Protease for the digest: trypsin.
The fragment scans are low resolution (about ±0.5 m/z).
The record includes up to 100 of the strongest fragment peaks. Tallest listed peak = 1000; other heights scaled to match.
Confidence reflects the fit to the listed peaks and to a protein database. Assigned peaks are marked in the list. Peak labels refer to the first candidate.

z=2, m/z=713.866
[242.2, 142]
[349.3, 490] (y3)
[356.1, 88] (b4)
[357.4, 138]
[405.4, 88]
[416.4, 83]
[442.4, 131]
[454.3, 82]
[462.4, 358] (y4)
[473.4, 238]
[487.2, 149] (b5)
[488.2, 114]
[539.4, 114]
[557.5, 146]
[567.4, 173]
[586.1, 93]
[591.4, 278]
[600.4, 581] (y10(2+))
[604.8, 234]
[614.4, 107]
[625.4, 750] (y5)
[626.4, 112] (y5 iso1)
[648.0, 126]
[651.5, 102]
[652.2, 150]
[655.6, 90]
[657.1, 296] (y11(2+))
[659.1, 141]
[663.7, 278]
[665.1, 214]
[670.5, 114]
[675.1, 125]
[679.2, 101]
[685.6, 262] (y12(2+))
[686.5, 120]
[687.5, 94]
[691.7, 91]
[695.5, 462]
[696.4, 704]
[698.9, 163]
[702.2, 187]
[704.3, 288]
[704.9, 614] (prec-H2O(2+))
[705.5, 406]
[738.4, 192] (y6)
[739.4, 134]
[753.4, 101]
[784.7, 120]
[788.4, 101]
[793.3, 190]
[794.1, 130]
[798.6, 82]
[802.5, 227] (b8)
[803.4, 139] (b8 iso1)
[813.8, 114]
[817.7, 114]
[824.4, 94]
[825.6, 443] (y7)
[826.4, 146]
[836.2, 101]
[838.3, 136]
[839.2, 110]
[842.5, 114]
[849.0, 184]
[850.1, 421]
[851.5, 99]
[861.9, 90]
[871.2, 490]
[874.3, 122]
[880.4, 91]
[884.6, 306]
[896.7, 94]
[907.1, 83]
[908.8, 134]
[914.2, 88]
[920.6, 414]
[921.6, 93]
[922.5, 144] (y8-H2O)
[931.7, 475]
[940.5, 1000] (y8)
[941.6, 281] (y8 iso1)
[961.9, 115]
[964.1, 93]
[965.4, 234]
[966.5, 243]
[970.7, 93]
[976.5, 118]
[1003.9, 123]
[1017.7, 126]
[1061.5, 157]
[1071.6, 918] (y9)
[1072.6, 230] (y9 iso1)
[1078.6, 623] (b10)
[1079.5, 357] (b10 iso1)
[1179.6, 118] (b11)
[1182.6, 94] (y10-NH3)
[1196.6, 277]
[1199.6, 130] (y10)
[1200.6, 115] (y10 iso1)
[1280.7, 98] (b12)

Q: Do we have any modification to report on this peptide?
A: No reportable modification.

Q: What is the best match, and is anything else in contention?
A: GGLQMDSLYITTK
Certainty: 0.99
Alternative assignments: none in contention